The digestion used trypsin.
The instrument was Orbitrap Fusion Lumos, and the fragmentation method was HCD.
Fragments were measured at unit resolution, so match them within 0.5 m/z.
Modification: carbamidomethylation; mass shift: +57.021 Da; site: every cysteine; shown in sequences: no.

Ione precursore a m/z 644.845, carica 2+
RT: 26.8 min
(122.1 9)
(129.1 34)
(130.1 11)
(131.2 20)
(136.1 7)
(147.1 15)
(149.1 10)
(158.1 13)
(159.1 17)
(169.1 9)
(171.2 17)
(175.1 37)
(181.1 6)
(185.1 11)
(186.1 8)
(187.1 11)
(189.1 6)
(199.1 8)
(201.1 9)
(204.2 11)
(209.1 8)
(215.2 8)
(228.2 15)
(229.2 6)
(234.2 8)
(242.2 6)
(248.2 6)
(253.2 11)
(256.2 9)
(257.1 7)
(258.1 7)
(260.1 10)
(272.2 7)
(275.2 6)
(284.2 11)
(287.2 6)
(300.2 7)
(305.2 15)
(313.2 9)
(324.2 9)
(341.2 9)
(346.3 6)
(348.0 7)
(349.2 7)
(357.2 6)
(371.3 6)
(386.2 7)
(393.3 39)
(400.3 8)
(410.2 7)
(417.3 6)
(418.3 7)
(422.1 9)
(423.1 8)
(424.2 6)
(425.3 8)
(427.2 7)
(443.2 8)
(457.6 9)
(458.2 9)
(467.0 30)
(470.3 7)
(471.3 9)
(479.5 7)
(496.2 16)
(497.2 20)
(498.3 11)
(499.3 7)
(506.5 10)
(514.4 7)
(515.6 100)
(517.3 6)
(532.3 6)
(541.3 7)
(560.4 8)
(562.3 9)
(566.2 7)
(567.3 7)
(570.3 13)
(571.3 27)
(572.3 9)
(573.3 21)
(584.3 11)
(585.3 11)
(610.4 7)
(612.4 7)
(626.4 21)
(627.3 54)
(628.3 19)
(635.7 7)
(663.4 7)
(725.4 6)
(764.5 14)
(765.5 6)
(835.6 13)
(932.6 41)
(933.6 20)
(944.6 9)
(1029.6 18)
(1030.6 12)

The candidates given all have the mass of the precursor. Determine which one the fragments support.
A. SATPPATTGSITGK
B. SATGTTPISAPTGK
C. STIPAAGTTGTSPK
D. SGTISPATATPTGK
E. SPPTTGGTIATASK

A, that is, SATPPATTGSITGK.

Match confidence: 99%
Fragment annotation: 515.6: y11^2; 932.6: y10; 129.1: y1-H2O; 467.0: y10^2; 626.4: b7; 131.2: a2; 933.6: y10 isotope; 497.2: a6; 1029.6: y11; 159.1: b2; 147.1: y1; 305.2: y3; 764.5: y8; 835.6: y9; 1030.6: y11 isotope; 187.1: y2-NH3; 204.2: y2; 260.1: b3; 562.3: y6; 400.3: y4-H2O; 418.3: y4; 663.4: y7; 287.2: y3-H2O; 765.5: y8 isotope; 242.2: b3-H2O; 357.2: b4